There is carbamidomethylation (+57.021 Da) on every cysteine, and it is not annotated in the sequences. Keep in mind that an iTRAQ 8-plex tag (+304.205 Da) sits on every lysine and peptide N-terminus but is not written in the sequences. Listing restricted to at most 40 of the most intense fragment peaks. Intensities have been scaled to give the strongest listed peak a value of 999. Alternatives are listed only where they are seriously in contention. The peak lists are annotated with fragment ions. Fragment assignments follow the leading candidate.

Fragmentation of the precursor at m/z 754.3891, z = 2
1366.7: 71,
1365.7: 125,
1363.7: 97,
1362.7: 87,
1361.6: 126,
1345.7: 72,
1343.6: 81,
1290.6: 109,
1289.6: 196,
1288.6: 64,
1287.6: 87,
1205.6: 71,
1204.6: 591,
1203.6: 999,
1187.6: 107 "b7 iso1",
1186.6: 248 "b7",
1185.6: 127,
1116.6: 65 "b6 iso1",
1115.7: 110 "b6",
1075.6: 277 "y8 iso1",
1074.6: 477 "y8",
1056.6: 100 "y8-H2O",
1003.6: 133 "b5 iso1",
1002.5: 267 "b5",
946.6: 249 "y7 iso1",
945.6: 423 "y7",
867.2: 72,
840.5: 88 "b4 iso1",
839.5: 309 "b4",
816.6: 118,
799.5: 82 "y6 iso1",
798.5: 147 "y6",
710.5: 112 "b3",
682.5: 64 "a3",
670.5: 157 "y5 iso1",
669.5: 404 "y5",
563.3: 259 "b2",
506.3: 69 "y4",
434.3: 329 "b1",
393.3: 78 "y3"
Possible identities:
#1 EEFEYIAFR - very high, 99%
Modifications: only the fixed ones; Elemental formula: C64[13C]7H102N15[15N]O20; Calculated mass: 1506.7661 Da; Precursor error: -1.7 ppm; Intensity explained: 60%; Backbone bonds with an ion: 7 of 8; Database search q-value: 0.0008; Neutral mass: 1506.764 Da; Order taken from the database: F8-R9

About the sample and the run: The sample comes from Rattus rattus. Experimental condition: material: INS-1E insulinoma cells; strain: INS-1E. enzyme=trypsin. Instrument: LTQ Orbitrap Velos; fragmentation: CID. Fragment tolerance: 0.5 m/z.